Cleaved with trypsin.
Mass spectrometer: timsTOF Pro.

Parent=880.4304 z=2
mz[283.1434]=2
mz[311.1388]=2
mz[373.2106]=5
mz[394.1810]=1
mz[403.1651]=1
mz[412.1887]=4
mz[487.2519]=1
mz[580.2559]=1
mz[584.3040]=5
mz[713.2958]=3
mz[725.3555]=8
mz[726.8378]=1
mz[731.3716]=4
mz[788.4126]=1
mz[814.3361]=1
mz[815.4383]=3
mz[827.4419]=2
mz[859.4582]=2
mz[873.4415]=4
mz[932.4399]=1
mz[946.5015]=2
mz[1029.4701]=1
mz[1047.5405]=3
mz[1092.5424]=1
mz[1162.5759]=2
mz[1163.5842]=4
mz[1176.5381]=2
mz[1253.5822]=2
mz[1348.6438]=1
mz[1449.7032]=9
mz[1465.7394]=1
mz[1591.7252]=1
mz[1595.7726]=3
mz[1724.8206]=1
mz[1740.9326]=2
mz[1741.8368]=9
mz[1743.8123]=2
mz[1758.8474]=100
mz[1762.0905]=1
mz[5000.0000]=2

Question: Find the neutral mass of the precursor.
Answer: 1758.846 Da [(m/z − 1.00728) × 2].

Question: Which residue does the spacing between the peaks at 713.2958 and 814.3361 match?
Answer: The interval measures 101.0403 and matches threonine (T), residue mass 101.0477.

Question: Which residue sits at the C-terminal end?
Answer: Lysine, symbol K.

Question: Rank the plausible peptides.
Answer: YFTWDTSKFPNPEK (high, 90%)

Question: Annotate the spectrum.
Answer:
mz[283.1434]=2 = a2
mz[311.1388]=2 = b2
mz[373.2106]=5 = y3
mz[394.1810]=1 = b3-H2O
mz[403.1651]=1 = int(TWD)
mz[412.1887]=4 = b3
mz[487.2519]=1 = y4
mz[580.2559]=1 = b4-H2O
mz[584.3040]=5 = y5
mz[713.2958]=3 = b5
mz[725.3555]=8 = y12++
mz[726.8378]=1 = ?
mz[731.3716]=4 = y6
mz[788.4126]=1 = ?
mz[814.3361]=1 = b6
mz[815.4383]=3 = ?
mz[827.4419]=2 = ?
mz[859.4582]=2 = y7
mz[873.4415]=4 = ?
mz[932.4399]=1 = ?
mz[946.5015]=2 = y8
mz[1029.4701]=1 = b8
mz[1047.5405]=3 = y9
mz[1092.5424]=1 = ?
mz[1162.5759]=2 = y10
mz[1163.5842]=4 = ?
mz[1176.5381]=2 = b9
mz[1253.5822]=2 = ?
mz[1348.6438]=1 = y11
mz[1449.7032]=9 = y12
mz[1465.7394]=1 = ?
mz[1591.7252]=1 = ?
mz[1595.7726]=3 = ?
mz[1724.8206]=1 = ?
mz[1740.9326]=2 = ?
mz[1741.8368]=9 = ?
mz[1743.8123]=2 = ?
mz[1758.8474]=100 = ?
mz[1762.0905]=1 = ?
mz[5000.0000]=2 = ?

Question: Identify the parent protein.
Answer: Glucosidase II subunit alpha (EDS130_LOCUS12592, A0A814DEI7, Adineta ricciae), residues 457 to 470; it is shared, with other genes numbering 8.

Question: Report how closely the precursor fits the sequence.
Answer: Calculated m/z 880.4199 implies an error of +11.9 ppm.

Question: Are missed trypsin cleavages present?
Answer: 1 found, after K8.

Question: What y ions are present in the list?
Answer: y3, y4, y5, y6, y7, y8, y9, y10, y11 and y12.